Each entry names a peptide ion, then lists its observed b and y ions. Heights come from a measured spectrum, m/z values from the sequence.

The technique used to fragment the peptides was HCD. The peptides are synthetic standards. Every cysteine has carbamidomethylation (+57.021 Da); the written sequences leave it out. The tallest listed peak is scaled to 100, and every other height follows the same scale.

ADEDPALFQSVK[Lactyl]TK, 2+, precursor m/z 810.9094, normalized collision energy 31
147.1128 17 y1
187.0713 90 b2
248.1605 32 y2
316.1139 30 b3
431.1409 35 b4
448.2766 57 y3
455.2556 2 y7++
511.7977 1 y8++
528.1936 17 b5
547.3450 15 y4
595.8426 67 y10++
599.2308 31 b6
634.3770 51 y5
653.3561 4 y11++
712.3148 33 b7
737.8566 1 b13++
762.4356 49 y6
775.3909 1 y13++
859.3832 8 b8
909.5040 100 y7
987.4418 2 b9
1022.5881 51 y8
1074.4739 3 b10
1093.6252 23 y9
1173.5422 1 b11
1190.6780 72 y10
1305.7048 12 y11
1434.7474 1 y12

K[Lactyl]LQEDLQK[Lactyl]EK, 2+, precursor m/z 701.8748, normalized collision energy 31
147.1128 67 y1
276.1554 18 y2
314.2074 63 b2
400.2134 4 b6++
442.2660 7 b3
476.2715 48 y3
481.2455 7 y7++
545.2748 34 y8++
571.3086 16 b4
604.3301 19 y4
686.3356 11 b5
717.4141 13 y5
799.4196 4 b6
832.4411 36 y6
927.4782 8 b7
961.4836 34 y7
1089.5422 100 y8
1127.5942 5 b8
1202.6263 8 y9

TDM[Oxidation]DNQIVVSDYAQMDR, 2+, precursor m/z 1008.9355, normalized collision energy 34
175.1190 49 y1
217.0819 9 b2
290.1459 9 y2
364.1173 8 b3
421.1864 11 y3
479.1442 11 b4
549.2449 10 y4
593.1872 14 b5
620.2820 11 y5
721.2457 17 b6
783.3454 57 y6
834.3298 11 b7
898.3723 13 y7
933.3982 4 b8
985.4044 68 y8
1084.4728 91 y9
1183.5413 100 y10
1296.6252 43 y11
1424.6838 11 y12
1538.7268 8 y13
1653.7537 4 y14

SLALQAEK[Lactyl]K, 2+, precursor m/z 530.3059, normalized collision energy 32
147.1128 22 y1
201.1234 89 b2
272.1605 100 b3
347.2289 28 y2
385.2445 7 b4
394.7292 4 y6++
430.2478 1 y7++
476.2715 8 y3
547.3086 41 y4
584.3402 1 b6
675.3672 39 y5
713.3828 4 b7
788.4512 36 y6
859.4883 70 y7
913.4989 1 b8